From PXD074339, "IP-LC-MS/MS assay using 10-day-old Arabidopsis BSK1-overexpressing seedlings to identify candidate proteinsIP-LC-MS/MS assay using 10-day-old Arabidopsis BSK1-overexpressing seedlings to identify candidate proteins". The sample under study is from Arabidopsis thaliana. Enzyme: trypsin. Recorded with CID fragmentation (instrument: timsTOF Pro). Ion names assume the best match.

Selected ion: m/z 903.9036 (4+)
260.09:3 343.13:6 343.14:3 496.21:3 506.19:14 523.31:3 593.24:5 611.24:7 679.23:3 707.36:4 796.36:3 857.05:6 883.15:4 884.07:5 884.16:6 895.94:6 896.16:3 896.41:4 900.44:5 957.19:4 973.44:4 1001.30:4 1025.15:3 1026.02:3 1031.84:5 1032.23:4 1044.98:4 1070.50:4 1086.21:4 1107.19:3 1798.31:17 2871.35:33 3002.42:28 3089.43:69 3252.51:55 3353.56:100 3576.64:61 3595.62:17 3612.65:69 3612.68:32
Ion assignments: 2871.35 -> y24+ | 3002.42 -> y25+ | 3089.43 -> y26+ | 3252.51 -> y27+ | 3353.56 -> y28+ | 260.09 -> b2+ | 611.24 -> b5+ | 343.13 -> b3-H2O+ | 506.19 -> b4-H2O+ | 593.24 -> b5-H2O+ | 3612.65 -> precursor+
Assignment: [Carbamidomethyl]-DSTYSMSSTLTLTKDEYERHNSYTC[Carbamidomethyl]EATHK
Match confidence: very low
Other contenders: D[Carbamidomethyl]STYSMSSTLTLTKDEYERHNSYTC[Carbamidomethyl]EATHK (very low)
Too few site-determining ions to place the modification firmly.
Neutral mass: 3611.585 Da